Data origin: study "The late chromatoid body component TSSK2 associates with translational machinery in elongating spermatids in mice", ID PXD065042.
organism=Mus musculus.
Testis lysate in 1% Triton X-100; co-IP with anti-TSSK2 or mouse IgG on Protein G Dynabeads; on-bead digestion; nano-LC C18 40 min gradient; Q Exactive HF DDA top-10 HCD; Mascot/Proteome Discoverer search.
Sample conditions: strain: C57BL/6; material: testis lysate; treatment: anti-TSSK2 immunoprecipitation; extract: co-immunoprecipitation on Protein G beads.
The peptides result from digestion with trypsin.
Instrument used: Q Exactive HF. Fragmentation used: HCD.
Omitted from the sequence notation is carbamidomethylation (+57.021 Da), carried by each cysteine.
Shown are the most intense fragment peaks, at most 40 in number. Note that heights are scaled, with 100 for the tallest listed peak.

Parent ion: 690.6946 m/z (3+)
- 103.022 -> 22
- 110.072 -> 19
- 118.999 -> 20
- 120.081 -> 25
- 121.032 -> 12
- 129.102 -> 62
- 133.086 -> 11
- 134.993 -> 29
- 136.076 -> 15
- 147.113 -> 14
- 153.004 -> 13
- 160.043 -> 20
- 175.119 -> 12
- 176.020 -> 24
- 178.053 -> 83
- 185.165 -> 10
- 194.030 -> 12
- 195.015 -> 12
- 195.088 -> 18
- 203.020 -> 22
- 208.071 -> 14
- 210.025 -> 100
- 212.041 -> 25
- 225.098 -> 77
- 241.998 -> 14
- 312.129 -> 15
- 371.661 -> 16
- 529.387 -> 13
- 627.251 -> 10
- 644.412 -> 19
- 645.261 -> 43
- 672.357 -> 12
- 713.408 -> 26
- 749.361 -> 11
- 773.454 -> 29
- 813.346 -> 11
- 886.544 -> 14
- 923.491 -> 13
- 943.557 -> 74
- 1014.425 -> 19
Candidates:
- SHSFADPASNLGLEDIIRK (confident)
Modifications: none
Chemical formula: C90H144N26O30
Error: +3.8 ppm
Share of listed intensity explained: 49%
Bond coverage: 12 of 18
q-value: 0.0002
Organism: Mus musculus
Order not shown by the fragments: S1-H2, F4-D6, S9-N10, I16-R18
What each peak is: immonium H = 110.072; immonium F = 120.081; y1-H2O = 129.102; y1 = 147.113; b2 = 225.098; b3 = 312.129; b7++ = 371.661; y4 = 529.387; b6-H2O = 627.251; y5 = 644.412; b6 = 645.261; y13++ = 713.408; y6 = 773.454; b8 = 813.346; y7 = 886.544; y17++ = 923.491; y8 = 943.557; b10 = 1014.425